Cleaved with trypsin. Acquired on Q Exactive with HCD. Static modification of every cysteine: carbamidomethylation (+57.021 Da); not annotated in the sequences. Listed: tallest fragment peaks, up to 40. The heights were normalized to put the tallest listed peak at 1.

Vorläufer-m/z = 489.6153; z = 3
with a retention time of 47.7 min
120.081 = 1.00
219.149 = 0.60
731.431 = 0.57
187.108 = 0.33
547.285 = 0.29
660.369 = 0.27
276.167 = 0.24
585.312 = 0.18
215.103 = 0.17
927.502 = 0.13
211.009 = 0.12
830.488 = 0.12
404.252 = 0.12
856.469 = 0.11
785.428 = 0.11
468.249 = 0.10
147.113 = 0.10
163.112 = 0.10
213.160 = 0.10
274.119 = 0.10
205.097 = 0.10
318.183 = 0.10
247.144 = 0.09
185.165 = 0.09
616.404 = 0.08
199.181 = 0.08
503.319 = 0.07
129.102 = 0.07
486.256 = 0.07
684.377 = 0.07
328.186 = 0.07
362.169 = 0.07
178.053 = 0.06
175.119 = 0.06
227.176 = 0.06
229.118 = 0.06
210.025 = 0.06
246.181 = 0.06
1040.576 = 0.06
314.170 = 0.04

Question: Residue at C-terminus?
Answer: Arginine (R)

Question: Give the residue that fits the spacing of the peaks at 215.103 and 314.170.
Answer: Taking the difference yields 99.067, in agreement with valine (V), residue mass 99.068.

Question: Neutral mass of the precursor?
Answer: First m/z − 1.00728, then × 3: 1465.824 Da.

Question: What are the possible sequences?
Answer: DVVILAATVSSVHR - 0.99

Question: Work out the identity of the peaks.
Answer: 187.108 a2, 585.312 y5, 215.103 b2, 927.502 y9, 856.469 y8, 785.428 y7, 684.377 y6, 175.119 y1, 1040.576 y10, 314.170 b3

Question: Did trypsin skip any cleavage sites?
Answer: None were missed.

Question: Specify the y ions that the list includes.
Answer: y1, y5, y6, y7, y8, y9 and y10.